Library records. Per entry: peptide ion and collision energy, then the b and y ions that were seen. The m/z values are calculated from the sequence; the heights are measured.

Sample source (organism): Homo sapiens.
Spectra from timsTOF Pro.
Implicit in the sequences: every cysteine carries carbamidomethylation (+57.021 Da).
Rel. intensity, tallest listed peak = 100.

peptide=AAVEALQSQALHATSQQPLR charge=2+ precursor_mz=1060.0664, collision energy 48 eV
(683.372 100) [b7]
(829.453 98) [y7]
(513.314 86) [y4]
(1150.633 78) [y10]
(555.314 77) [b6]
(442.230 74) [b5]
(898.463 57) [b9]
(770.404 51) [b8]
(900.490 47) [y8]
(1349.728 47) [y12]
(385.256 45) [y3]
(1082.584 32) [b11]
(1564.819 30) [y14]
(1221.670 26) [y11]
(1037.549 21) [y9]
(1391.728 21) [b14]
(728.405 12) [y6]
(641.373 10) [y5]
(969.500 10) [b10]
(1219.643 9) [b12]
(1436.760 9) [y13]

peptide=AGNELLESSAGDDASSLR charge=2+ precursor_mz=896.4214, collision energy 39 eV
(901.426 100) [b9]
(1307.607 77) [y13]
(375.235 73) [y3]
(648.331 71) [y6]
(891.417 69) [y9]
(978.449 69) [y10]
(1420.691 62) [y14]
(727.362 60) [b7]
(1194.523 59) [y12]
(462.267 56) [y4]
(598.320 53) [b6]
(1029.485 52) [b11]
(372.151 51) [b4]
(533.304 51) [y5]
(1417.608 51) [b15]
(485.235 49) [b5]
(763.358 49) [y7]
(1259.539 47) [b13]
(1065.481 46) [y11]
(1144.512 35) [b12]
(814.394 30) [b8]
(820.380 27) [y8]
(243.109 10) [b3]

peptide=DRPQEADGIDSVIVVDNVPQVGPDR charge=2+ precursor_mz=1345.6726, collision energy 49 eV
(626.289 100) [b5]
(982.459 75) [b9]
(812.353 70) [b7]
(1294.675 70) [y12]
(1593.859 67) [y15]
(1195.607 63) [y11]
(869.375 16) [b8]
(1097.486 16) [b10]
(981.511 15) [y9]